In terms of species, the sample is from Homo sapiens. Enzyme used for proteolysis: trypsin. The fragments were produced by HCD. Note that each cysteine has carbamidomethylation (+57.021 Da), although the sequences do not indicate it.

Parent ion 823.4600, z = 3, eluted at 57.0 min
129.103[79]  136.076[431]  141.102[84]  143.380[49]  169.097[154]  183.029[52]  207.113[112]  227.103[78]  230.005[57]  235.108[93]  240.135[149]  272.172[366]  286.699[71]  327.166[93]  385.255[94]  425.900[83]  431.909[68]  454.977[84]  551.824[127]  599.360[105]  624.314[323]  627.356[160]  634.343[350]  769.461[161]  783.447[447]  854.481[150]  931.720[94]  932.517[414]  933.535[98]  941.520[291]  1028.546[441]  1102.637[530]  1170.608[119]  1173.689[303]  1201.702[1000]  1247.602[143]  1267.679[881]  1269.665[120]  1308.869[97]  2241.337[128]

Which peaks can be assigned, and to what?
- y2, 272.172
- y3, 385.255
- y6, 627.356
- y8, 783.447
- y9, 854.481
- y10, 941.520
- y11, 1028.546
- y13, 1170.608
- y14, 1267.679
- y14(2+), 634.343
- b5, 599.360
- b7, 769.461
- b8, 932.517
- b10, 1102.637
- b10(2+), 551.824
- b11, 1201.702
- internal PA-CO, 141.102
- internal PA, 169.097
- internal PAA, 240.135
- internal PAAS, 327.166
- Y immonium, 136.076

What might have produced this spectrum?
RSEILLGYLGVPAASSAGVNGALPR
Confidence: 99%

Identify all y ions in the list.
y2, y3, y6, y8, y9, y10, y11, y13 and y14.

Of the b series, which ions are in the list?
b5, b7, b8, b10 and b11.